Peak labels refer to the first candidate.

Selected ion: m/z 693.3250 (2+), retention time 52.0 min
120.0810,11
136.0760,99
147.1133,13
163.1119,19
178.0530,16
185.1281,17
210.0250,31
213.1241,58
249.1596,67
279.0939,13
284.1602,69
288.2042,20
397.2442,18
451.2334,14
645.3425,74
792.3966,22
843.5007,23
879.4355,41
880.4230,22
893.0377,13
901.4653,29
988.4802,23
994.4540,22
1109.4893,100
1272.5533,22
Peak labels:
y2 +IR: 288.2042
y5 +PME: 645.3425
y6 +F: 792.3966
y7 +S: 879.4355
y8 +D: 994.4540
y9 +D: 1109.4893
y10 +Y: 1272.5533
a2: 249.1596
internal YD: 279.0939
imm. F: 120.0810
imm. Y: 136.0760
Candidates: {"LYDDSFPMEIR": "near certain"}
Mods: none
Monoisotopic mass: 1384.6333 Da
Error: +1.5 ppm
Species: Homo sapiens
Observed mass: 1384.635 Da

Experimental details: The peptides come from proteins digested with trypsin. MS2 spectra: HCD, acquired on Q Exactive.